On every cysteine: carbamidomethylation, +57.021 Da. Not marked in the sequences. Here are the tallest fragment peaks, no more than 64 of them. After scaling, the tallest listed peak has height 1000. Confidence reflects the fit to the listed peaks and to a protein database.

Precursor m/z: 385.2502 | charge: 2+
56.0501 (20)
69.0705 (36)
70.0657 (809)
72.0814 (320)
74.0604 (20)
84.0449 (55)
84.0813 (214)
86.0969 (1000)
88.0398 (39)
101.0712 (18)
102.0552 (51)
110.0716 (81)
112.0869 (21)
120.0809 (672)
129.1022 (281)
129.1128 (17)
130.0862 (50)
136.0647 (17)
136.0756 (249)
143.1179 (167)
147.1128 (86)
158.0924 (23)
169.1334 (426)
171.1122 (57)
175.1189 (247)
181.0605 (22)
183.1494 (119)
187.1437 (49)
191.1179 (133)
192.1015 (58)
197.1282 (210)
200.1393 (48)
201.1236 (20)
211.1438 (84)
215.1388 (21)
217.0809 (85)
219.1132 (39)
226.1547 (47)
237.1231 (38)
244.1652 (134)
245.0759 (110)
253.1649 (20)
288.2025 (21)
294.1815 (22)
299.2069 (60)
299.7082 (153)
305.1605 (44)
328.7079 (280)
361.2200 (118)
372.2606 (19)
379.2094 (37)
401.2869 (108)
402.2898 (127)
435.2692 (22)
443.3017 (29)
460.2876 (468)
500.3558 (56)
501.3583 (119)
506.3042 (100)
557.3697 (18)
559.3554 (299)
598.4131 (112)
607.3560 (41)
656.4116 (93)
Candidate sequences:
1) LPVVSVR, probability 90%
Molecular formula: C35H64N10O9
Calculated mass: 768.4858 Da
Backbone bonds with an ion: 5 of 6
Protein: RRM domain-containing protein (DPMN_076466, A0A9D4BQJ2)
Protein positions: 114-120
Precursor neutral mass: 768.486 Da
Residues the ladder does not order: S5-V6
Explained peaks:
  175.1189 y_1
  361.2200 y_3
  460.2876 y_4
  559.3554 y_5
  656.4116 y_6
  328.7079 y_6²⁺
  211.1438 b_2
  158.0924 y_1-NH3
  183.1494 a_2
  169.1334 internal PV-CO
  197.1282 internal PV
  70.0657 P immonium
  72.0814 V immonium
  86.0969 L/I immonium
  112.0869 R-NH3 immonium
  129.1128 R immonium

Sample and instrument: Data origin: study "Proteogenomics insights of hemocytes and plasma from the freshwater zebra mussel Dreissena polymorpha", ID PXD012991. The sample analysed here came from Dreissena polymorpha. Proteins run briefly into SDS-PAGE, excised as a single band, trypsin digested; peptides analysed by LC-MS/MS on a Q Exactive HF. Enzyme used for proteolysis: trypsin.